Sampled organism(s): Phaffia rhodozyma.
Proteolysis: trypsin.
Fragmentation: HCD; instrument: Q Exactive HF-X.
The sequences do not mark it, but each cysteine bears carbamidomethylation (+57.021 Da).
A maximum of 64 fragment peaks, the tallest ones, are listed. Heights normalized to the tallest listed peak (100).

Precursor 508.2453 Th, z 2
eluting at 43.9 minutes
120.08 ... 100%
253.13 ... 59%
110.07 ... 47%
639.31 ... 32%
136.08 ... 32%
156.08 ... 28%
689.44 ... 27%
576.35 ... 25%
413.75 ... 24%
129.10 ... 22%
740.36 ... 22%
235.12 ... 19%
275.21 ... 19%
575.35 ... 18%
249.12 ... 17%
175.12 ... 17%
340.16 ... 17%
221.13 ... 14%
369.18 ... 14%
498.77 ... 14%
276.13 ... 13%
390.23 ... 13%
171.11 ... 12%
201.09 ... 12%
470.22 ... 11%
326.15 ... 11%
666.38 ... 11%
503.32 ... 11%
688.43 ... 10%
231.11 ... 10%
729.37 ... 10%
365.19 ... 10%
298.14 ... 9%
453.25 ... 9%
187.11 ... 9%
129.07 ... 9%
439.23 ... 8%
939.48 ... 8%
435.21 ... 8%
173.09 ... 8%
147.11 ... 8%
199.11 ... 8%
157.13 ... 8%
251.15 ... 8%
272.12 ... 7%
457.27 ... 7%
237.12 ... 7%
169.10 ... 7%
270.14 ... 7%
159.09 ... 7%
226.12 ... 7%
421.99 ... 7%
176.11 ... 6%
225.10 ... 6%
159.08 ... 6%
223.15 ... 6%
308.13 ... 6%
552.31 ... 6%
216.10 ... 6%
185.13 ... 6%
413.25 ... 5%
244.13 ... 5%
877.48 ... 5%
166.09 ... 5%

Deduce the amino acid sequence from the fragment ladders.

With a charge of 2+, the precursor at m/z 508.2453 amounts to 1014.476 Da as a neutral molecule.

y series, reading in from the C-terminus, initial value water plus a proton (19.018):
y1 156.08: +137.06 = H
y2 253.13: +97.05 = P
y3 340.16: +87.03 = S
y4 453.25: +113.09 = L/I
y ion 639.31: +186.06 = possibly W, or A + D, or E + G
y ion 740.36: +101.05 = T
Remaining mass between the last y ion and MH+: 275.12 = possibly F + Q, or K + M(+15.99)

With a proton (1.007) as the starting point, the b ladder from the N-terminus reads:
b ion 129.07: +128.06 = possibly Q, or A + G
b ion 276.13: +147.06 = F

These singly charged ions give only part of the sequence: <128.06>FT<186.06>LSPH. Any L could be I.

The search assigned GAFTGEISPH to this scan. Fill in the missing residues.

128.06 Da is GA, whose residues add up to 128.059.
186.06 Da is GE, whose residues add up to 186.064.
Total: 1014.477 Da calculated, 1014.476 Da from the precursor.

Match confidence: very high
Fragment assignments: [(156.08, "y(1)"), (253.13, "y(2)"), (340.16, "y(3)"), (453.25, "y(4)"), (639.31, "y(6)"), (740.36, "y(7)"), (129.07, "b(2)"), (276.13, "b(3)"), (235.12, "y(2)-H2O"), (435.21, "y(8)-H2O^2"), (110.07, "H immonium"), (120.08, "F immonium")]